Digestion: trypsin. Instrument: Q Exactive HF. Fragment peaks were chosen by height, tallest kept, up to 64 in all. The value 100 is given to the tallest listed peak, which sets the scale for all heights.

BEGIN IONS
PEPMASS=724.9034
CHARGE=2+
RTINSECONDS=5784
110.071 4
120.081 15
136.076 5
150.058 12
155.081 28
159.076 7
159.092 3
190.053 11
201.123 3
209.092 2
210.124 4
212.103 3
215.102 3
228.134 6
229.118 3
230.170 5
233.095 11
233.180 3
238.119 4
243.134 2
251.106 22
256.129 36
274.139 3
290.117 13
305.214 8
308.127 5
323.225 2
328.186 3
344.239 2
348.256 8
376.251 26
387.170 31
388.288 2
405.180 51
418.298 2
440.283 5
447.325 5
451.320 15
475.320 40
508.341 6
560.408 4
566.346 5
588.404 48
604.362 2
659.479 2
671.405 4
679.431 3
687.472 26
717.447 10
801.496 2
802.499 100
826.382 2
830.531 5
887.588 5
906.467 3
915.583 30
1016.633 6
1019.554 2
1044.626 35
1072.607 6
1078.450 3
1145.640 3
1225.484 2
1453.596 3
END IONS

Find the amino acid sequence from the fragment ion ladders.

The 2+ precursor ion, m/z 724.9034, has neutral mass 1447.792 Da.

y series, reading in from the C-terminus, initial value water plus a proton (19.018):
y1 150.058: +131.040 = M
y2 251.106: +101.048 = T
y3 308.127: +57.021 = G
y4 405.180: +97.053 = P
Subtracting the last y ion from MH+: 1043.62 = a gap (residues unknown)

b ions in order from the N-terminus, measured from a proton (1.007):
b1 376.251: +375.244 = A with the terminal +304.21
b2 475.320: +99.069 = V
b3 588.404: +113.084 = L/I
b4 687.472: +99.068 = V
b5 802.499: +115.027 = D
b6 915.583: +113.084 = L/I
b7 1044.626: +129.043 = E

With a calculated mass of 1447.792 Da, (tmtpro)-AVLVDLEPGTM is the matched peptide. The mass differences alone cannot distinguish L from I.

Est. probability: 99%
Peak labels:
150.058: y1
251.106: y2
308.127: y3
405.180: y4
376.251: b1
475.320: b2
588.404: b3
687.472: b4
802.499: b5
915.583: b6
1044.626: b7
233.095: y2-H2O
290.117: y3-H2O
387.170: y4-H2O
348.256: a1
447.325: a2
560.408: a3
659.479: a4
887.588: a6
1016.633: a7
155.081: int(PG)
159.076: int(GT)
201.123: int(DL-CO)
215.102: int(VD)
229.118: int(DL)
238.119: int(PGT-H2O)
243.134: int(LE)
256.129: int(PGT)
328.186: int(LVD)
305.214: cleaved tag